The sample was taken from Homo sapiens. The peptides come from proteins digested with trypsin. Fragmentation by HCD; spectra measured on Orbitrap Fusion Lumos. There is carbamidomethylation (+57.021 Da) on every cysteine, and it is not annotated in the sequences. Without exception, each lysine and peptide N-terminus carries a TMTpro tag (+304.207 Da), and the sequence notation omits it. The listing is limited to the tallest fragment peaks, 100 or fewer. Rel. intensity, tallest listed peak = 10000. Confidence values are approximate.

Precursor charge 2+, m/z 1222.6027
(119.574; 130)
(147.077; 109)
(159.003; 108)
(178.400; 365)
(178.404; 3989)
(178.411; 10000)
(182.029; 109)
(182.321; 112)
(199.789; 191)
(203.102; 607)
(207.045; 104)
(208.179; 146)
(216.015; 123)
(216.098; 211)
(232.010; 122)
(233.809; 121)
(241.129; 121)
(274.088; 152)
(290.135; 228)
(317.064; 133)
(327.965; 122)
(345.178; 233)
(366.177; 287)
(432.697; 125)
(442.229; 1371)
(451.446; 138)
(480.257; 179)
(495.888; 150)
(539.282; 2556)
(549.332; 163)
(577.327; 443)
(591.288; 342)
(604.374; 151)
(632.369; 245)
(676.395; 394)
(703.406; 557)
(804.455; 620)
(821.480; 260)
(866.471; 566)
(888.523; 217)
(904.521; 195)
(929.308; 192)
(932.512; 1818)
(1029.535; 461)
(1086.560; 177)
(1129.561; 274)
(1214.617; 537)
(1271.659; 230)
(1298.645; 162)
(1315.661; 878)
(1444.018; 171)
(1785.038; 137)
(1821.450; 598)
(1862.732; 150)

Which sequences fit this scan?
QQAAYYGQTPGPGGPQPPPTQ
Conf.: 90%
Alternatives: nothing close

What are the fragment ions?
y(1)+ (147.077), y(3)+ (345.178), y(4)+ (442.229), y(5)+ (539.282), y(12)+ (1129.561), b(3)+ (632.369), b(4)+ (703.406), b(5)+ (866.471), b(6)+ (1029.535), b(7)+ (1086.560), b(8)+ (1214.617), b(9)+ (1315.661), b(9)-NH3+ (1298.645), a(3)+ (604.374), int. PGPGG (366.177)

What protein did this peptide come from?
Far upstream element-binding protein 2 (KHSRP, Q92945), residues 684 to 704.